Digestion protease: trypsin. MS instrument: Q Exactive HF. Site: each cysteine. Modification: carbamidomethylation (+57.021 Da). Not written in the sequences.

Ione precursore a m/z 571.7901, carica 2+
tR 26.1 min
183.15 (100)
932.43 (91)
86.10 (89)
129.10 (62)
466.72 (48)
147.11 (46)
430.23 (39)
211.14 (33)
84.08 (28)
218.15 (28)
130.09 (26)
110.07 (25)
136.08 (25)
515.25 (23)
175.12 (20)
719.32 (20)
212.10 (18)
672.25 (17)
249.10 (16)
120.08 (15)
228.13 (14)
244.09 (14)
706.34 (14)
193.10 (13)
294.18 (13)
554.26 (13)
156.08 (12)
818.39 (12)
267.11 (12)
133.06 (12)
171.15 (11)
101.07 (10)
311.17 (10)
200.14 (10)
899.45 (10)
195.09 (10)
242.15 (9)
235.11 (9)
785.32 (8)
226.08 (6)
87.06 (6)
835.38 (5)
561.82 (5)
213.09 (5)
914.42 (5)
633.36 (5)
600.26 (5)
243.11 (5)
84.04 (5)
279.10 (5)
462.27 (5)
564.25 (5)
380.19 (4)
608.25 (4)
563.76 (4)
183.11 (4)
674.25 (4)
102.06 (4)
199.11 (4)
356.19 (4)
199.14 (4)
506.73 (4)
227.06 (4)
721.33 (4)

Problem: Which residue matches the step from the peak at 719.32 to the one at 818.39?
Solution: Taking the difference yields 99.07, in agreement with valine (V), residue mass 99.07.

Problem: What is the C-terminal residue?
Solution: K = lysine.

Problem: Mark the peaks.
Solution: 147.11 y1 +K | 218.15 y2 +A | 430.23 y4 +PD | 719.32 y7 +SSD | 818.39 y8 +V | 932.43 y9 +N | 466.72 y9++ | 515.25 y10++ +P | 211.14 b2 +IP | 129.10 y1-H2O | 130.09 y1-NH3 | 200.14 y2-H2O | 914.42 y9-H2O | 506.73 y10-NH3++ | 183.15 a2 | 212.10 internal PN | 213.09 internal DP | 311.17 internal PNV | 600.26 internal PNVSSD | 84.08 Imm-K-NH3 | 86.10 Imm-L/I | 87.06 Imm-N

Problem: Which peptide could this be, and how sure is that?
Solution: IPNVSSDPDAK (0.99)

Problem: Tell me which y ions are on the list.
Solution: y1, y2, y4, y7, y8, y9 and y10.

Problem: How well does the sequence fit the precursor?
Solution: The calculated m/z is 571.7880, so the error is +3.6 ppm.